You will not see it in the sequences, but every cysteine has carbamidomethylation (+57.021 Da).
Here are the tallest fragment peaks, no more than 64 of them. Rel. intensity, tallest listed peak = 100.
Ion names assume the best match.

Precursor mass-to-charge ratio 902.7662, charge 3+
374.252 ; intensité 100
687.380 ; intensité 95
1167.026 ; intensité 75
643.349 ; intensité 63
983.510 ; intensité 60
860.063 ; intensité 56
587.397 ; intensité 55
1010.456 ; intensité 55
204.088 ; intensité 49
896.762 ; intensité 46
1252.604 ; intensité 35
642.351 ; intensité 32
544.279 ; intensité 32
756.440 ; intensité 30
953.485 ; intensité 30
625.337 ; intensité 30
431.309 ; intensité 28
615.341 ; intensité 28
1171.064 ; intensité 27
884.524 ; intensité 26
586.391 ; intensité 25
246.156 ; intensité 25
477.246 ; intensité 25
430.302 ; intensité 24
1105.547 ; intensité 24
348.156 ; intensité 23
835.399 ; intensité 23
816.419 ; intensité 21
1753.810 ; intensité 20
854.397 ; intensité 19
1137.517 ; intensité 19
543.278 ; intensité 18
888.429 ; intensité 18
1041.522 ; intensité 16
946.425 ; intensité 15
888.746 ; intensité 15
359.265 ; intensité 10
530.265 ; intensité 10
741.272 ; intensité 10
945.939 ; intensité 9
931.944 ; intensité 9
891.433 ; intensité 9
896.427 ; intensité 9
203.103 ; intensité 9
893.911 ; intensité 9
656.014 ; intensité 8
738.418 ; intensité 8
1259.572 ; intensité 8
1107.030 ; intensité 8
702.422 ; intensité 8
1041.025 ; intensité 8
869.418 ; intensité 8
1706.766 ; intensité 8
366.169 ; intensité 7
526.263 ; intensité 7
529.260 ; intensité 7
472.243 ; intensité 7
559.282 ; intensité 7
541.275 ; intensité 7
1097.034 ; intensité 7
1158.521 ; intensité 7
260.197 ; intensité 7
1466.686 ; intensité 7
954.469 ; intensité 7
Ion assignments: y3 374.252, y6 687.380, y7 816.419, y8 953.485, y8^2 477.246, y18^2 983.510, y19^2 1041.025, y20^2 1105.547, y21^2 1171.064, y22^2 1252.604, y22^3 835.399, b2 203.103, b3 366.169, b6 741.272, b13 1466.686, b16 1753.810, b17^2 945.939, b18^2 1010.456, b21^2 1167.026, y20-17^2 1097.034, b3-18 348.156, b21-17^2 1158.521, prec-18^3 896.762, int(PTDAR) 541.275, y19^2 M+1 1041.522
Sequences that fit: {"TTYMEDGQIRSIAATDHEPTDARK": "fairly high"}
Modified residues: none; Monoisotopic mass: 2705.2715 Da; Matched intensity: 49%; Cleavages seen: 10 of 23; Source protein: Glutamyl aminopeptidase (Enpep, P16406); Precursor neutral mass: 2705.277 Da

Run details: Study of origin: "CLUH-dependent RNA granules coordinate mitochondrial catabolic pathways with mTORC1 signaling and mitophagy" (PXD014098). Species sampled: Mus musculus. Sample conditions: material: primary hepatocytes; genotype: liver-specific Cluh knockout. Enzyme used for proteolysis: trypsin. Fragmentation: HCD; instrument: Q Exactive.